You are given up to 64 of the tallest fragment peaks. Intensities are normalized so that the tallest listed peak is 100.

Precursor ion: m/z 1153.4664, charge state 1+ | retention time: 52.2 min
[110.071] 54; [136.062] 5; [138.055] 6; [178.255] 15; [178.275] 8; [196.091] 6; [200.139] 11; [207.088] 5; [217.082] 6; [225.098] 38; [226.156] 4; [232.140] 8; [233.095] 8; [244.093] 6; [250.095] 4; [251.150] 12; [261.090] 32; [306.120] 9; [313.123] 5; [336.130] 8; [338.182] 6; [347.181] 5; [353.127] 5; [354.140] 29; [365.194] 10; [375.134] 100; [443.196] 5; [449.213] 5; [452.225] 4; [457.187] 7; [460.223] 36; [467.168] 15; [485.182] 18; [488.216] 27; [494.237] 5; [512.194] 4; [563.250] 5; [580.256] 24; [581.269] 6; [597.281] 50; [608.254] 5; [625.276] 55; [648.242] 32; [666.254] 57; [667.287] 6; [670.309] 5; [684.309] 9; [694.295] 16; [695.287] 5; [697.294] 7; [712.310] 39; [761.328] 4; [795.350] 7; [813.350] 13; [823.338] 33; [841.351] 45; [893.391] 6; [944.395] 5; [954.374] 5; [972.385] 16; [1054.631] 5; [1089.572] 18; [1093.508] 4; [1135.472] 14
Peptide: MENIHSEMY 99%
Modifications: none; Formula: C48H72N12O17S2; Calculated mass: 1152.4580 Da; Bond coverage: 7 of 8; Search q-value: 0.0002; Protein's organism: Homo sapiens; Measured neutral mass: 1152.459 Da; Order taken from the database: M1-E2
Labelled peaks:
110.071: Imm-H
207.088: int HS-H2O
217.082: int SE
225.098: int HS
233.095: a2
244.093: int EN
251.150: int IH
261.090: b2
313.123: y2
336.130: int HSE-H2O
338.182: int IHS
354.140: int HSE
365.194: int NIH
375.134: b3
452.225: int NIHS
460.223: a4
485.182: int HSEM
488.216: b4
494.237: int ENIH
597.281: a5
608.254: b5-NH3
625.276: b5
648.242: y5-H2O
666.254: y5
684.309: a6
694.295: b6-H2O
695.287: b6-NH3
712.310: b6
761.328: y6-H2O
813.350: a7
823.338: b7-H2O
841.351: b7
893.391: y7
944.395: a8
954.374: b8-H2O
972.385: b8

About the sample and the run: organism=Homo sapiens. Cell lysis, HLA class I capture with W6/32 or HLA-DR capture with L243 on Protein A Sepharose, acetic acid elution, MWCO filtration, C18 StageTip desalting; nanoLC-MS/MS on in-house C18 columns, Orbitrap Elite (patients) or Fusion Lumos (cell lines). Recorded for this sample: clinical group: acute myeloid leukemia; extract: HLA-bound peptides (immunoprecipitation). Sample preparation did not include digestion with a protease. Fragmentation used: HCD.